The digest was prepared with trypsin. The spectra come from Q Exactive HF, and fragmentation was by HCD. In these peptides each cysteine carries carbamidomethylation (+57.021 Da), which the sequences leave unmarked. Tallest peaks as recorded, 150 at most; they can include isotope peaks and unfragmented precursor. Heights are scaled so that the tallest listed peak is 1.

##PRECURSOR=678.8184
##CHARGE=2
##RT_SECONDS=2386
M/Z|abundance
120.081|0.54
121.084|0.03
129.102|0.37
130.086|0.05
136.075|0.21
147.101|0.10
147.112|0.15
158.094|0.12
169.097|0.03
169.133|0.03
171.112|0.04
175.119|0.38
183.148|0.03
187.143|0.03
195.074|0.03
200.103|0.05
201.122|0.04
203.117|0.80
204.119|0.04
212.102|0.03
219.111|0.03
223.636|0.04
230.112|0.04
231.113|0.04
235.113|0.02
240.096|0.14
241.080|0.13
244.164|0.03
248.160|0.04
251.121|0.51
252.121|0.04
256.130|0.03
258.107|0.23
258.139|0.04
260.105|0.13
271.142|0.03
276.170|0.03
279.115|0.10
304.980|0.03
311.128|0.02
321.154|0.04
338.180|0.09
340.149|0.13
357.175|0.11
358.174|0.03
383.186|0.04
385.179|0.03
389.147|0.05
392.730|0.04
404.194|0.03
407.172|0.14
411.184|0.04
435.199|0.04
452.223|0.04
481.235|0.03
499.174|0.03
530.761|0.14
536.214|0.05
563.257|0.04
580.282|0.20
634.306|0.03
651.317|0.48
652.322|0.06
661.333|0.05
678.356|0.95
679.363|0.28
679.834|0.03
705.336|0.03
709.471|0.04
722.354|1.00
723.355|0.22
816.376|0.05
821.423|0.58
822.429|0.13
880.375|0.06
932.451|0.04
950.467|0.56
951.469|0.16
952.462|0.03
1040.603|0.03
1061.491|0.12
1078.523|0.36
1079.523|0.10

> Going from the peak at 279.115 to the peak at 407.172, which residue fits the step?
The residue mass of glutamine (Q) is 128.059, which matches the gap of 128.057.

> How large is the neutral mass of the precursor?
It comes to 1355.622 Da, via (m/z − 1.00728) × 2.

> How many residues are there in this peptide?
It has 11 residues.

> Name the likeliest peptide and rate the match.
FMQEVAAQNYR [99%]

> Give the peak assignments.
175.119: y1; 338.180: y2; 452.223: y3; 580.282: y4; 651.317: y5; 722.354: y6; 821.423: y7; 950.467: y8; 1078.523: y9; 279.115: b2; 407.172: b3; 536.214: b4; 158.094: y1-NH3; 321.154: y2-NH3; 435.199: y3-NH3; 563.257: y4-NH3; 932.451: y8-H2O; 1061.491: y9-NH3; 530.761: y9-H2O^2+; 251.121: a2; 171.112: internal-VA; 200.103: internal-AQ; 230.112: internal-QE-CO; 240.096: internal-QE-H2O; 258.107: internal-QE; 260.105: internal-MQ; 357.175: internal-QEV; 385.179: internal-AAQN; 389.147: internal-MQE; 120.081: F immonium; 136.075: Y immonium; 121.084: F immonium iso1; 652.322: y5 iso1; 723.355: y6 iso1; 822.429: y7 iso1; 951.469: y8 iso1; 1079.523: y9 iso1

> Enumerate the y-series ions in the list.
y1, y2, y3, y4, y5, y6, y7, y8 and y9.

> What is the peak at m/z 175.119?
What appears at m/z 175.119 is y1, namely the last residue (R), charge 1+.

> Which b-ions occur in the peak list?
b2, b3 and b4.

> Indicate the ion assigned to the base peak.
What appears at m/z 722.354 is y6, namely the last 6 residues (AAQNYR), charge 1+.